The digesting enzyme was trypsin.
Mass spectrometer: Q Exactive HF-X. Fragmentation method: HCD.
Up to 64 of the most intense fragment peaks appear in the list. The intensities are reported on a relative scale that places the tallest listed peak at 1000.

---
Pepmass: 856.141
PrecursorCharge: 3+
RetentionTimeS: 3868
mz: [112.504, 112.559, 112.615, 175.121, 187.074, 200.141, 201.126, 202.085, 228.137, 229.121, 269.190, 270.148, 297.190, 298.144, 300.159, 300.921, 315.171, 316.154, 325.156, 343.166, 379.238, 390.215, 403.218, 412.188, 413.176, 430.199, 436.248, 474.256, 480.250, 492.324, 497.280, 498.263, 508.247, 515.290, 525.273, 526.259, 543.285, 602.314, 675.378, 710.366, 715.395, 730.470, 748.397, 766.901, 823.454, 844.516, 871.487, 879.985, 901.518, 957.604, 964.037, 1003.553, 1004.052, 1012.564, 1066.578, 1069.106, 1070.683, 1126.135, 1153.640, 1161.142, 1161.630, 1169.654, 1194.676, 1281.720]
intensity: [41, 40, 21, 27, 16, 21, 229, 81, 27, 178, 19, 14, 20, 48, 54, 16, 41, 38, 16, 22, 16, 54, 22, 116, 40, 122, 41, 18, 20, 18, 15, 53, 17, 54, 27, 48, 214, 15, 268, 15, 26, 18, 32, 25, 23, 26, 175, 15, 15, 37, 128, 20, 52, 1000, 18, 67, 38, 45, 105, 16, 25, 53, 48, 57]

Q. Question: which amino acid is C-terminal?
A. R, arginine.

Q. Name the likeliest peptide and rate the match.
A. DLSNLPPALIISAQFDPLRDQSR (very high)

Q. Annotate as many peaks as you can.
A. 175.121 y1, 200.141 int(NL-CO), 201.126 a2, 202.085 int(SN), 228.137 int(NL), 229.121 b2, 298.144 b3-H2O, 315.171 int(LSN), 316.154 b3, 379.238 int(LPPA), 390.215 y3, 412.188 b4-H2O, 413.176 b4-NH3, 430.199 b4, 436.248 y7++, 492.324 int(PPALI), 515.290 a5, 525.273 b5-H2O, 526.259 b5-NH3, 543.285 b5, 710.366 y12++, 766.901 y13++, 823.454 y14++, 871.487 y7, 879.985 y15++, 964.037 y17++, 1003.553 y18-H2O++, 1004.052 y18-NH3++, 1012.564 y18++, 1069.106 y19++, 1126.135 y20++, 1161.142 y21-NH3++, 1169.654 y21++

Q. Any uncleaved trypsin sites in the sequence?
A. It contains 1, located after R19.

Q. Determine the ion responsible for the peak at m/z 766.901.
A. The ion y13++ accounts for m/z 766.901: the last 13 residues (ISAQFDPLRDQSR), charge 2+.

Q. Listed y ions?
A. y1, y3, y7, y12, y13, y14, y15, y17, y18, y19, y20 and y21.

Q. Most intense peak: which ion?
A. The ion observed at m/z 1012.564 is y18++. It represents the last 18 residues (PPALIISAQFDPLRDQSR), charge 2+.